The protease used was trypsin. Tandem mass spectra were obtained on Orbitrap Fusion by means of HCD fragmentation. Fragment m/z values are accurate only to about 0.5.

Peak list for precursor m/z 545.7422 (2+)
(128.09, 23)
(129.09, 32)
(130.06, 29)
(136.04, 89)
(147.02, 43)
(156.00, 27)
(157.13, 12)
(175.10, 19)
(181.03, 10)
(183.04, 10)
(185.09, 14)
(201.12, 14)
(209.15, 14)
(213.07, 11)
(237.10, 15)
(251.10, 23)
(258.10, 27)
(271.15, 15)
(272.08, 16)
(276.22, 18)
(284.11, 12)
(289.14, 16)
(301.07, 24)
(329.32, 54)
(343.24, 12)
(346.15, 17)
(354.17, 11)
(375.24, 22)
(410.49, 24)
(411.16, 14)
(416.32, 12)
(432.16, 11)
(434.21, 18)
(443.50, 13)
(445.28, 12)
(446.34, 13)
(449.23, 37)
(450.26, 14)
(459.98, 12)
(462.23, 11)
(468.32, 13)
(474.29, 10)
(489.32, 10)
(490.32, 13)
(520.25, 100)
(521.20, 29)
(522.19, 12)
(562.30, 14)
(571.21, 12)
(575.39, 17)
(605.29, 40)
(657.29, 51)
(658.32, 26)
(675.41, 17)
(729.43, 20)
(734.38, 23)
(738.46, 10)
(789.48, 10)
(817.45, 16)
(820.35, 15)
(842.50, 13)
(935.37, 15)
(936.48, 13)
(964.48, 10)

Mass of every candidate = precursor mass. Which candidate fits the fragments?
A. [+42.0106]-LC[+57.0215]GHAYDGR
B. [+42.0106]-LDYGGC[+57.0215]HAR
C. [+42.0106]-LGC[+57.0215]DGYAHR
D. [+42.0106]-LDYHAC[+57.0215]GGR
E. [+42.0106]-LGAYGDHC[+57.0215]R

D: [+42.0106]-LDYHAC[+57.0215]GGR.

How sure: 99%
Peak assignments:
- 128.09: a1
- 136.04: immonium Y
- 156.00: b1
- 175.10: y1
- 271.15: b2
- 289.14: y3
- 329.32: y6²⁺
- 432.16: y4-NH3
- 434.21: b3
- 449.23: y4
- 450.26: y4+i
- 468.32: y8²⁺
- 520.25: y5
- 521.20: y5+i
- 571.21: b4
- 657.29: y6
- 658.32: y6+i
- 820.35: y7
- 935.37: y8